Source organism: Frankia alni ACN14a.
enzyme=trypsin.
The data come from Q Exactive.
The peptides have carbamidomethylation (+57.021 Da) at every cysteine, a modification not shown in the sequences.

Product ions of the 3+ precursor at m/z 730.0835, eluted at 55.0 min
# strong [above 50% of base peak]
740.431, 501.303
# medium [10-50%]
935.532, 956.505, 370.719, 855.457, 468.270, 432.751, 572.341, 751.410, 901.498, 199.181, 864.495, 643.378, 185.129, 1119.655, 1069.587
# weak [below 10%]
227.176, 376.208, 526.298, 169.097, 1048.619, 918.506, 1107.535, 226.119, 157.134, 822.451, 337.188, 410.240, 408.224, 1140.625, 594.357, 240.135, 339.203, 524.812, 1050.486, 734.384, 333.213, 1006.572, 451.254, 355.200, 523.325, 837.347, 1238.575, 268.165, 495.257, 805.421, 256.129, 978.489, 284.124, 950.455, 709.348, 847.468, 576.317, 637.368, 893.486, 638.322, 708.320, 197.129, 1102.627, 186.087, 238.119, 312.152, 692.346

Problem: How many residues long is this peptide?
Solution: Residue count: 22.

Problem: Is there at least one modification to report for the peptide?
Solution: No modification to report.

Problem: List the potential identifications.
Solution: ILGQNPQLALALTDPAAPASVK (99%)

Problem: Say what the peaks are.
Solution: {"y8": 740.431, "y5": 501.303, "b9": 935.532, "y10": 956.505, "y8 2+": 370.719, "y9": 855.457, "y6": 572.341, "b7": 751.410, "a2": 199.181, "b8": 864.495, "y7": 643.378, "internal LA": 185.129, "b11": 1119.655, "y11": 1069.587, "b2": 227.176, "b5": 526.298, "internal PA": 169.097, "b10": 1048.619, "b9-NH3": 918.506, "internal PQ": 226.119, "internal LA-CO": 157.134, "internal PAAP": 337.188, "internal PQLA": 410.240, "internal PAAPA": 408.224, "y12": 1140.625, "internal PQLALA": 594.357, "internal PAA": 240.135, "internal PQL": 339.203, "b7-NH3": 734.384, "y3": 333.213, "internal PASV": 355.200, "internal PQLAL": 523.325, "internal PAAPAS": 495.257, "internal PAS": 256.129, "internal DPA": 284.124, "b8-NH3": 847.468, "b11-NH3": 1102.627, "internal GQ": 186.087, "internal PAS-H2O": 238.119}

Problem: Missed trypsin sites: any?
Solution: No, none.

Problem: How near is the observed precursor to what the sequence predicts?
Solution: We calculate m/z 730.0827, so the error is +1.1 ppm.